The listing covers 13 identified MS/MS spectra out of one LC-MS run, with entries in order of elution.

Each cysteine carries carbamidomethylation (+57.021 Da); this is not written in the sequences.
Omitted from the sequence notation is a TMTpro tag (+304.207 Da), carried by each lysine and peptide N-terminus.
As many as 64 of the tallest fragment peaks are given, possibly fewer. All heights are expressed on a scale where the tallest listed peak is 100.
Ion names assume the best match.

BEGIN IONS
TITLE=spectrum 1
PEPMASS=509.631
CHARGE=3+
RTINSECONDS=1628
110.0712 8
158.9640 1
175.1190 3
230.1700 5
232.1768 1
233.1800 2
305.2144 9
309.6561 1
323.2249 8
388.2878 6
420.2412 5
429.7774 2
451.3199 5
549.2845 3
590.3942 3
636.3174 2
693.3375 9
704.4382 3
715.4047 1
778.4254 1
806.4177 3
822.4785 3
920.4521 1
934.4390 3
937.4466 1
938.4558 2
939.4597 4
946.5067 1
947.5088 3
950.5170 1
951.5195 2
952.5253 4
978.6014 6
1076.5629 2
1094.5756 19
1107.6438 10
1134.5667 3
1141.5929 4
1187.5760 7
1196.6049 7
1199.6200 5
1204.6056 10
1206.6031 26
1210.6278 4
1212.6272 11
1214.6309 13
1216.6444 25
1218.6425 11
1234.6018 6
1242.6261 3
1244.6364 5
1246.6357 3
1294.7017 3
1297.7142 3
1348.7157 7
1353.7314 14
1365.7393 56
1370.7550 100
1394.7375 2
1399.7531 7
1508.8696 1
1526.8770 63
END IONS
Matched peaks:
m/z 451.3199: y1
m/z 978.6014: y6
m/z 1107.6438: y7
m/z 420.2412: b1
m/z 549.2845: b2
m/z 636.3174: b3
m/z 693.3375: b4
m/z 806.4177: b5
m/z 1076.5629: b7
m/z 590.3942: y2-NH3
m/z 704.4382: y3-NH3
m/z 778.4254: a5
m/z 1526.8770: precursor
m/z 305.2144: cleaved tag
Possible identities:
1) DESGLNRK (90%)
Elemental formula: C52[13C]14H113N15[15N]4O21 | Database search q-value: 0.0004

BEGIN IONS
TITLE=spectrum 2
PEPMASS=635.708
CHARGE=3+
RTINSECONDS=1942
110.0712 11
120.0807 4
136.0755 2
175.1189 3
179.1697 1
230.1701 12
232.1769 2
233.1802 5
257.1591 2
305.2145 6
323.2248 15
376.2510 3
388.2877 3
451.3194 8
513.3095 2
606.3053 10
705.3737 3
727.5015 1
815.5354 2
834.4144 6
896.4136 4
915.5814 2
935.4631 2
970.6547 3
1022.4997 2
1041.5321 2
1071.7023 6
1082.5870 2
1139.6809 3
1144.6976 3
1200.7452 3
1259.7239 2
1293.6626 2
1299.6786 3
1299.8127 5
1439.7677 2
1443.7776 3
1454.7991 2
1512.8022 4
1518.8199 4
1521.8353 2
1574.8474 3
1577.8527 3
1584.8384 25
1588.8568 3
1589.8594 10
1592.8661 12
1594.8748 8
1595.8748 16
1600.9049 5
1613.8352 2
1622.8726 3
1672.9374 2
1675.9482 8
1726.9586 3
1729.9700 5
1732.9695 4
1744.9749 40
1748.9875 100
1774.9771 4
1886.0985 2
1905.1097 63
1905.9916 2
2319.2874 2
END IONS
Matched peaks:
m/z 451.3194: y1
m/z 970.6547: y3
m/z 1071.7023: y4
m/z 1200.7452: y5
m/z 1299.8127: y6
m/z 606.3053: b3
m/z 705.3737: b4
m/z 834.4144: b5
m/z 935.4631: b6
m/z 1022.4997: b7
m/z 1454.7991: b8
m/z 1905.1097: precursor
m/z 305.2145: cleaved tag
Possible identities:
1) GEDVETSKK (90%)
Elemental formula: C64[13C]21H144N14[15N]6O27 | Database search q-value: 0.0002 | Species: Rattus norvegicus

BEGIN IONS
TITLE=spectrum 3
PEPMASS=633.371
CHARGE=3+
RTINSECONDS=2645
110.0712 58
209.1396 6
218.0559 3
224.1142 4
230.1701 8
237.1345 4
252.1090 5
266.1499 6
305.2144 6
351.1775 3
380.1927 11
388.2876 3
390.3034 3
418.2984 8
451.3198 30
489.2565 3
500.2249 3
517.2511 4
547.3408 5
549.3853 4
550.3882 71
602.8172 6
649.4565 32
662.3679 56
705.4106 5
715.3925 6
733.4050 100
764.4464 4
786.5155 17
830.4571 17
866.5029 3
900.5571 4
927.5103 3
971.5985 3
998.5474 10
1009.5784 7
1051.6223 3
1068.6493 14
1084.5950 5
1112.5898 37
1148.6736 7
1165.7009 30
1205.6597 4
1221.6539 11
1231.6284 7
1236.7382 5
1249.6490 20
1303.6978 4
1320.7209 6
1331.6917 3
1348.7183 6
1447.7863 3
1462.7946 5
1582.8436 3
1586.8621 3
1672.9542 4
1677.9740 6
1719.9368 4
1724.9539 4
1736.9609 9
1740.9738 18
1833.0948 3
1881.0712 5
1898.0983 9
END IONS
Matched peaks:
m/z 451.3198: y1
m/z 550.3882: y2
m/z 649.4565: y3
m/z 786.5155: y4
m/z 900.5571: y5
m/z 971.5985: y6
m/z 1068.6493: y7
m/z 1165.7009: y8
m/z 1236.7382: y9
m/z 418.2984: b1
m/z 547.3408: b2
m/z 662.3679: b3
m/z 733.4050: b4
m/z 830.4571: b5
m/z 927.5103: b6
m/z 998.5474: b7
m/z 1112.5898: b8
m/z 1249.6490: b9
m/z 1348.7183: b10
m/z 1447.7863: b11
m/z 1051.6223: y7-NH3
m/z 1148.6736: y8-NH3
m/z 1462.7946: y11-H2O
m/z 715.3925: b4-H2O
m/z 1231.6284: b9-H2O
m/z 1331.6917: b10-NH3
m/z 390.3034: a1
m/z 705.4106: a4
m/z 1084.5950: a8
m/z 1221.6539: a9
m/z 1320.7209: a10
m/z 1898.0983: precursor
m/z 209.1396: HV-CO internal
m/z 224.1142: NH-CO internal
m/z 237.1345: HV internal
m/z 252.1090: NH internal
m/z 266.1499: APP internal
m/z 351.1775: NHV internal
m/z 380.1927: PPAN internal
m/z 517.2511: PPANH internal
m/z 110.0712: immonium H
m/z 305.2144: cleaved tag
Possible identities:
1) LEDAPPANHVVK (99%)
Elemental formula: C73[13C]14H142N18[15N]4O24 | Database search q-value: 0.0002

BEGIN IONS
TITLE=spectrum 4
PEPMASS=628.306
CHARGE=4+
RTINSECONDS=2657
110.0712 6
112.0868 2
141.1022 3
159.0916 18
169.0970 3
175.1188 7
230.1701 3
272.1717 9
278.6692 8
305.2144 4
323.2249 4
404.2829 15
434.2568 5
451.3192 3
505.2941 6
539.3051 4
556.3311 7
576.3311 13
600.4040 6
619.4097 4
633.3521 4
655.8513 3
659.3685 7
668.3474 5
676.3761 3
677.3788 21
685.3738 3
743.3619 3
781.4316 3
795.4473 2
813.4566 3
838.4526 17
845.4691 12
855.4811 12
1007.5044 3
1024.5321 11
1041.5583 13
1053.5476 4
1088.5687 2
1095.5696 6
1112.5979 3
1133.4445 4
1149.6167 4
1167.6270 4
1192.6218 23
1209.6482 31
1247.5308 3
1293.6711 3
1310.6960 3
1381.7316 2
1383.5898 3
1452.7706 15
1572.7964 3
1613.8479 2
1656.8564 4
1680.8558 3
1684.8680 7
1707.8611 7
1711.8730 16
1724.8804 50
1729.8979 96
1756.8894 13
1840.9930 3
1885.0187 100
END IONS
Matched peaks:
m/z 175.1188: y1
m/z 743.3619: y6
m/z 1133.4445: y9
m/z 1383.5898: y11
m/z 404.2829: b1
m/z 600.4040: b3
m/z 110.0712: immonium H
m/z 112.0868: immonium R-NH3
m/z 305.2144: cleaved tag
Possible identities:
1) VPVAPCAQHLDCDSCLAHR (90%)
Elemental formula: C98[13C]7H169N31[15N]2O32S3 | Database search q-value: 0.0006

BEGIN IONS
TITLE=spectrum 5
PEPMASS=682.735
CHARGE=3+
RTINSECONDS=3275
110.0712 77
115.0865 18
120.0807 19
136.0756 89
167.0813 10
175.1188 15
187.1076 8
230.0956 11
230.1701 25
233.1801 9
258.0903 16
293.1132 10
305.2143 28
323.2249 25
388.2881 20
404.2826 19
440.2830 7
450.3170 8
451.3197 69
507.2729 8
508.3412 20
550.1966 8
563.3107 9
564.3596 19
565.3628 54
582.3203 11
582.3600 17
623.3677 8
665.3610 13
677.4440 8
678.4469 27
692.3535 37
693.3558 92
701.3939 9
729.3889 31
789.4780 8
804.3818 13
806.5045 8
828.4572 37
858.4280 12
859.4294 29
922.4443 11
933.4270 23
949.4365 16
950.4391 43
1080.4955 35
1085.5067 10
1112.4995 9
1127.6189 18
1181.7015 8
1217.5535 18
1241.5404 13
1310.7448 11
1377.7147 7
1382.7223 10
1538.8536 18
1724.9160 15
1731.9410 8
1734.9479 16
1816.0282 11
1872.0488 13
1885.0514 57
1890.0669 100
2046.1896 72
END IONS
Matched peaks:
m/z 451.3197: y1
m/z 508.3412: y2
m/z 623.3677: y3
m/z 507.2729: b2
m/z 1181.7015: b5
m/z 1310.7448: b6
m/z 1538.8536: b8
m/z 2046.1896: precursor
m/z 305.2143: cleaved tag
Possible identities:
1) SDKLEELDGK (90%)
Elemental formula: C71[13C]21H155N15[15N]6O29 | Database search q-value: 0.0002 | Species: Rattus norvegicus
Likely also present: VCEPCYEQLNK/3 at m/z 683.35, with y2 565.3628, y3 678.4469, b3 693.3558, y4 806.5045, b5 950.4391

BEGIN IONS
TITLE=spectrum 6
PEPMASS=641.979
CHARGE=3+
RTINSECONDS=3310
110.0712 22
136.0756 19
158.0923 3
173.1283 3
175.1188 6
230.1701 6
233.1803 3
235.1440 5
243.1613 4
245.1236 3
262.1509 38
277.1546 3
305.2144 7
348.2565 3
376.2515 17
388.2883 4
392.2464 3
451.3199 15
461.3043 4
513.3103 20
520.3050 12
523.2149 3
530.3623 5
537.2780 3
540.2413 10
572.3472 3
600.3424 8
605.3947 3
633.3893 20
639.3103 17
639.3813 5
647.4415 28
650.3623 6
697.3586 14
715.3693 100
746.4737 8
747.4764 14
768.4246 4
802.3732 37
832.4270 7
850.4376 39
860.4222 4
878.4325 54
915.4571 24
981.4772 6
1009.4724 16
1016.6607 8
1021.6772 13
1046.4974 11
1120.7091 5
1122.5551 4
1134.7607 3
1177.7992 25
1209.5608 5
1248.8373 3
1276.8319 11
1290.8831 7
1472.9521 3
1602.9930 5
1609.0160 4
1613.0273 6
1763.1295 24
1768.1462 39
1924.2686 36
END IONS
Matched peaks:
m/z 175.1188: y1
m/z 262.1509: y2
m/z 540.2413: y4
m/z 639.3103: y5
m/z 802.3732: y6
m/z 915.4571: y7
m/z 1046.4974: y8
m/z 1209.5608: y9
m/z 376.2515: b1
m/z 513.3103: b2
m/z 600.3424: b3
m/z 715.3693: b4
m/z 878.4325: b5
m/z 1009.4724: b6
m/z 1122.5551: b7
m/z 158.0923: y1-NH3
m/z 245.1236: y2-NH3
m/z 523.2149: y4-NH3
m/z 697.3586: b4-H2O
m/z 860.4222: b5-H2O
m/z 348.2565: a1
m/z 572.3472: a3
m/z 850.4376: a5
m/z 981.4772: a6
m/z 277.1546: LY internal
m/z 110.0712: immonium H
m/z 136.0756: immonium Y
m/z 305.2144: cleaved tag
Possible identities:
1) AHSDYMLYVYDSR (99%)
Elemental formula: C80[13C]7H127N19[15N]2O26S | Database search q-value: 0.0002 | Species: Rattus norvegicus

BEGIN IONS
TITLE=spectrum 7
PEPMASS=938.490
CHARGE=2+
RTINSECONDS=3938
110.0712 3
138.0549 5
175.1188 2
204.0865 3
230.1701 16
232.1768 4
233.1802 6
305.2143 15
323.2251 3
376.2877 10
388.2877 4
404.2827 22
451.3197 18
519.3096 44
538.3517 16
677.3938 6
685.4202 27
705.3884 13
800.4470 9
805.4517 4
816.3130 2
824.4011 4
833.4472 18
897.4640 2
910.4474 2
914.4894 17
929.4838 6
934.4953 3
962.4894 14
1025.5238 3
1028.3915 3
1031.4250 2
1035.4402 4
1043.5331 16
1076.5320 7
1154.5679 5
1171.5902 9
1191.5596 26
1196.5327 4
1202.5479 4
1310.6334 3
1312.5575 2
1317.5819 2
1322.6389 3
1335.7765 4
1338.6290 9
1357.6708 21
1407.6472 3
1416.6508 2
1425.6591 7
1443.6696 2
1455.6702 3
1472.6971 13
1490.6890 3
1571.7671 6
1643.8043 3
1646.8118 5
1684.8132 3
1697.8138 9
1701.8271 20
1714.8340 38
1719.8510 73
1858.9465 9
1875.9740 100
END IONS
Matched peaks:
m/z 451.3197: y1
m/z 538.3517: y2
m/z 685.4202: y3
m/z 800.4470: y4
m/z 914.4894: y5
m/z 1043.5331: y6
m/z 1171.5902: y7
m/z 1357.6708: y8
m/z 1472.6971: y9
m/z 404.2827: b1
m/z 519.3096: b2
m/z 705.3884: b3
m/z 833.4472: b4
m/z 962.4894: b5
m/z 1076.5320: b6
m/z 1191.5596: b7
m/z 1338.6290: b8
m/z 1425.6591: b9
m/z 897.4640: y5-NH3
m/z 1025.5238: y6-H2O
m/z 1154.5679: y7-NH3
m/z 1455.6702: y9-NH3
m/z 1407.6472: b9-H2O
m/z 376.2877: a1
m/z 677.3938: a3
m/z 805.4517: a4
m/z 934.4953: a5
m/z 1310.6334: a8
m/z 929.4838: precursor-H2O++
m/z 1875.9740: precursor
m/z 305.2143: cleaved tag
Possible identities:
1) VDWQENDFSK (99%)
Elemental formula: C72[13C]14H128N16[15N]4O26 | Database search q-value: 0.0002 | Species: Rattus norvegicus

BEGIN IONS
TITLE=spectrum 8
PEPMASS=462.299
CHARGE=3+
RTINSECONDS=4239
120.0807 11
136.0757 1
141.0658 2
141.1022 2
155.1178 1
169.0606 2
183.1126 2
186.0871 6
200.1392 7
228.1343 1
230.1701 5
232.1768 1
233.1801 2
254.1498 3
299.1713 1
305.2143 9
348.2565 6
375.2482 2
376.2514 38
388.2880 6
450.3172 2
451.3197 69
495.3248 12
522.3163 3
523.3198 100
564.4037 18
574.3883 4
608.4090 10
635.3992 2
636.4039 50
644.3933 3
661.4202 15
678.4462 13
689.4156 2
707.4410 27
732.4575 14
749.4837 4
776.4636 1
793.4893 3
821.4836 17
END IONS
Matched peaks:
m/z 451.3197: y1
m/z 564.4037: y2
m/z 678.4462: y3
m/z 749.4837: y4
m/z 375.2482: y4++
m/z 376.2514: b1
m/z 523.3198: b2
m/z 636.4039: b3
m/z 707.4410: b4
m/z 821.4836: b5
m/z 661.4202: y3-NH3
m/z 732.4575: y4-NH3
m/z 348.2565: a1
m/z 495.3248: a2
m/z 608.4090: a3
m/z 793.4893: a5
m/z 186.0871: AN internal
m/z 200.1392: NL-CO internal
m/z 228.1343: NL internal
m/z 299.1713: IAN internal
m/z 120.0807: immonium F
m/z 305.2143: cleaved tag
Possible identities:
1) AFIANLK (99%)
Elemental formula: C53[13C]14H111N11[15N]4O15 | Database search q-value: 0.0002 | Species: Rattus norvegicus

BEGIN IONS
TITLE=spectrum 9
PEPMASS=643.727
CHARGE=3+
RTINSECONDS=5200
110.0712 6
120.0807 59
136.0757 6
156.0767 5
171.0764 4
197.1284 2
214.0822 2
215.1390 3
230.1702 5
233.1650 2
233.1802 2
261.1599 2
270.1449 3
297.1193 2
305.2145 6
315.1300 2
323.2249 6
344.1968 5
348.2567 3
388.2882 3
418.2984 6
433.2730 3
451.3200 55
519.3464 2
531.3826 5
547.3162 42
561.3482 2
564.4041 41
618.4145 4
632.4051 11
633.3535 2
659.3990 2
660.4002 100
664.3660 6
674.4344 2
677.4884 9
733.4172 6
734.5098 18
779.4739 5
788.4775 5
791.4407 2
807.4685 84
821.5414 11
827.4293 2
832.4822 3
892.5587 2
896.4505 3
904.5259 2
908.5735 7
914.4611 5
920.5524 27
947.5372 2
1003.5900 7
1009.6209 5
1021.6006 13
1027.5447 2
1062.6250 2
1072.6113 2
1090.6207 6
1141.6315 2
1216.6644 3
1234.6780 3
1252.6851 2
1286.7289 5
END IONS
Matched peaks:
m/z 451.3200: y1
m/z 564.4041: y2
m/z 677.4884: y3
m/z 734.5098: y4
m/z 821.5414: y5
m/z 908.5735: y6
m/z 1009.6209: y7
m/z 433.2730: b2
m/z 547.3162: b3
m/z 660.4002: b4
m/z 807.4685: b5
m/z 920.5524: b6
m/z 1021.6006: b7
m/z 1252.6851: b10
m/z 1003.5900: b7-H2O
m/z 1090.6207: b8-H2O
m/z 1234.6780: b10-H2O
m/z 632.4051: a4
m/z 779.4739: a5
m/z 892.5587: a6
m/z 197.1284: LT-H2O internal
m/z 215.1390: LT internal
m/z 233.1650: IF-CO internal
m/z 261.1599: IF internal
m/z 120.0807: immonium F
m/z 305.2145: cleaved tag
Possible identities:
1) GANIFLTSSGLIK (99%)
Elemental formula: C76[13C]14H151N17[15N]4O24 | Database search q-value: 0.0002 | Species: Rattus norvegicus

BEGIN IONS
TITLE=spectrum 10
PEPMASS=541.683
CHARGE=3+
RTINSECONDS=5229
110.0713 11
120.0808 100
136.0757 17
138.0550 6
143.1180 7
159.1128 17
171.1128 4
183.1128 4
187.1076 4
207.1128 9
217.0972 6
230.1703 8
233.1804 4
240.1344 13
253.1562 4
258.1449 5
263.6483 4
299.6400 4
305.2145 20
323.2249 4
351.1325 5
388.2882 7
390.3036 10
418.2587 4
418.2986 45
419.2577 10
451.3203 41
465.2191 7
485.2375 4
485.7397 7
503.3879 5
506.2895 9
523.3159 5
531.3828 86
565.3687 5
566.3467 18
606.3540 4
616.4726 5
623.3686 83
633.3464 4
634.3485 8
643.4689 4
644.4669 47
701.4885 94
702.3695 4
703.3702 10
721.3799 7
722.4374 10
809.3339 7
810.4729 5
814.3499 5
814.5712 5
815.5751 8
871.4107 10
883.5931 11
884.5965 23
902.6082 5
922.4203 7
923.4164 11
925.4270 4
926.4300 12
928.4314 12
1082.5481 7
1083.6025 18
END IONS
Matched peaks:
m/z 451.3203: y1
m/z 566.3467: y2
m/z 623.3686: y3
m/z 722.4374: y4
m/z 418.2986: b1
m/z 531.3828: b2
m/z 644.4669: b3
m/z 701.4885: b4
m/z 814.5712: b5
m/z 883.5931: b6-H2O
m/z 390.3036: a1
m/z 503.3879: a2
m/z 616.4726: a3
m/z 143.1180: IG-CO internal
m/z 159.1128: SV-CO internal
m/z 171.1128: IG internal
m/z 187.1076: SV internal
m/z 240.1344: GLS-H2O internal
m/z 258.1449: GLS internal
m/z 305.2145: cleaved tag
Possible identities:
1) LLIGLSVGDK (99%)
Elemental formula: C62[13C]14H133N13[15N]4O20 | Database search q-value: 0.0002

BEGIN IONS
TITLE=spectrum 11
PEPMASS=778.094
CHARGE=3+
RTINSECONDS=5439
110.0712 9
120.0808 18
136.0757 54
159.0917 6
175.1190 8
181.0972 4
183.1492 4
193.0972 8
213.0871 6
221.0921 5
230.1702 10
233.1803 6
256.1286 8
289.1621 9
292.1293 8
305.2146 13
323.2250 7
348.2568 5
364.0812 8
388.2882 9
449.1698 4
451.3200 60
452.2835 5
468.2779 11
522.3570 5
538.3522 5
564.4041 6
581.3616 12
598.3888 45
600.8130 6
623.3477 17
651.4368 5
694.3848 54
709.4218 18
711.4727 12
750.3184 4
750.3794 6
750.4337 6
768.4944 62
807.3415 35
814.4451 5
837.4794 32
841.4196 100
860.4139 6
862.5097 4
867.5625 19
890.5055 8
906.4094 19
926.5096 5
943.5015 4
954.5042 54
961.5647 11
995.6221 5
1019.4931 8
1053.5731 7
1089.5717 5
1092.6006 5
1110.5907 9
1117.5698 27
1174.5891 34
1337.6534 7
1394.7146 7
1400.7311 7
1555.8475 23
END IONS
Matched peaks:
m/z 451.3200: y1
m/z 598.3888: y2
m/z 711.4727: y3
m/z 768.4944: y4
m/z 867.5625: y5
m/z 995.6221: y6
m/z 452.2835: b1
m/z 623.3477: b3
m/z 694.3848: b4
m/z 841.4196: b5
m/z 954.5042: b6
m/z 1117.5698: b7
m/z 1174.5891: b8
m/z 1337.6534: b9
m/z 581.3616: y2-NH3
m/z 890.5055: b6-CH4SO
m/z 1053.5731: b7-CH4SO
m/z 1110.5907: b8-CH4SO
m/z 926.5096: a6
m/z 1089.5717: a7
m/z 193.0972: YG-CO internal
m/z 221.0921: YG internal
m/z 292.1293: YQ internal
m/z 120.0808: immonium F
m/z 136.0757: immonium Y
m/z 305.2146: cleaved tag
Possible identities:
1) FGNAM[Oxidation]LYGYQVGLFK (99%)
Elemental formula: C98[13C]14H168N20[15N]4O27S | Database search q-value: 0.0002 | Species: Rattus norvegicus

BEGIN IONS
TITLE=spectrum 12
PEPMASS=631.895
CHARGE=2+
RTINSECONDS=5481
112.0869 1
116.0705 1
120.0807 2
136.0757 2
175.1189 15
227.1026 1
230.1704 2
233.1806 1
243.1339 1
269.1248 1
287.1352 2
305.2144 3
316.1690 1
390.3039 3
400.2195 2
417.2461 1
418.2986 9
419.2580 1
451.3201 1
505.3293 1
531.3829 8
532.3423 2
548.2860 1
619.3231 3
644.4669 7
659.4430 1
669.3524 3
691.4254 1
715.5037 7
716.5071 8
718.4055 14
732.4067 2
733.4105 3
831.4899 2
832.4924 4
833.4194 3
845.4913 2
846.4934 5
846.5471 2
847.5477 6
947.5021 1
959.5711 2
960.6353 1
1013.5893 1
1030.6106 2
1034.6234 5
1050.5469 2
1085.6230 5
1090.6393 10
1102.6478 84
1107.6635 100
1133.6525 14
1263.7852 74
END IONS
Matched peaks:
m/z 175.1189: y1
m/z 417.2461: y3
m/z 548.2860: y4
m/z 619.3231: y5
m/z 732.4067: y6
m/z 845.4913: y7
m/z 418.2986: b1
m/z 531.3829: b2
m/z 644.4669: b3
m/z 715.5037: b4
m/z 846.5471: b5
m/z 287.1352: y2-NH3
m/z 400.2195: y3-NH3
m/z 390.3039: a1
m/z 112.0869: immonium R-NH3
m/z 305.2144: cleaved tag
Possible identities:
1) LIIAMLER (90%)
Elemental formula: C51[13C]7H104N12[15N]2O14S | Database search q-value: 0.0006 | Species: Rattus norvegicus

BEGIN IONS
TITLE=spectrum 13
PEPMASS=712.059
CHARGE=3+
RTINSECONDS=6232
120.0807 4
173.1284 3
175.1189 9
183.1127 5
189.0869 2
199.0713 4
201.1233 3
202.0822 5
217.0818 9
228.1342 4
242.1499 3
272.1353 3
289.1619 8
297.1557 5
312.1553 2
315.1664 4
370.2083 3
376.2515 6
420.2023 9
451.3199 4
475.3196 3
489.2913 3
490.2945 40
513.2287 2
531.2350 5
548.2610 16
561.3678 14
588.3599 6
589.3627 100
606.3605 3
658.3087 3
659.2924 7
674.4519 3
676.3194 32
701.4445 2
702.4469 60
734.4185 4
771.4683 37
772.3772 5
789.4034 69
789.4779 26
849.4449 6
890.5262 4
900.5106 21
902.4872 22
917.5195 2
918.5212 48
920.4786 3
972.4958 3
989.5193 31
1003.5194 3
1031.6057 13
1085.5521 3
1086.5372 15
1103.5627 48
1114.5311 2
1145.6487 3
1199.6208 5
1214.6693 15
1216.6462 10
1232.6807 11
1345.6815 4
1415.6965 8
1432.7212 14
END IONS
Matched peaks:
m/z 175.1189: y1
m/z 289.1619: y2
m/z 420.2023: y3
m/z 548.2610: y4
m/z 676.3194: y5
m/z 789.4034: y6
m/z 902.4872: y7
m/z 989.5193: y8
m/z 1103.5627: y9
m/z 1216.6462: y10
m/z 1345.6815: y11
m/z 1432.7212: y12
m/z 376.2515: b1
m/z 490.2945: b2
m/z 589.3627: b3
m/z 702.4469: b4
m/z 789.4779: b5
m/z 918.5212: b6
m/z 1031.6057: b7
m/z 1145.6487: b8
m/z 1232.6807: b9
m/z 272.1353: y2-NH3
m/z 531.2350: y4-NH3
m/z 659.2924: y5-NH3
m/z 772.3772: y6-NH3
m/z 972.4958: y8-NH3
m/z 1085.5521: y9-H2O
m/z 1086.5372: y9-NH3
m/z 1199.6208: y10-NH3
m/z 1415.6965: y12-NH3
m/z 771.4683: b5-H2O
m/z 900.5106: b6-H2O
m/z 1214.6693: b9-H2O
m/z 561.3678: a3
m/z 674.4519: a4
m/z 890.5262: a6
m/z 173.1284: IS-CO internal
m/z 183.1127: IS-H2O internal
m/z 189.0869: SE-CO internal
m/z 199.0713: SE-H2O internal
m/z 201.1233: IS internal
m/z 202.0822: NS internal
m/z 217.0818: SE internal
m/z 228.1342: LN internal
m/z 242.1499: LQ internal
m/z 297.1557: LNS-H2O internal
m/z 315.1664: LNS internal
m/z 370.2083: LQQ internal
Possible identities:
1) ANVISELNSILQQMNR (99%)
Elemental formula: C84[13C]7H157N25[15N]2O29S | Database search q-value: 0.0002

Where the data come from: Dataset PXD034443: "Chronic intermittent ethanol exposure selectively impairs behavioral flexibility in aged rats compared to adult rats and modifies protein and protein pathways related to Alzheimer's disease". Organism: Rattus norvegicus. Digestion enzyme: trypsin. Data acquired on Q Exactive HF.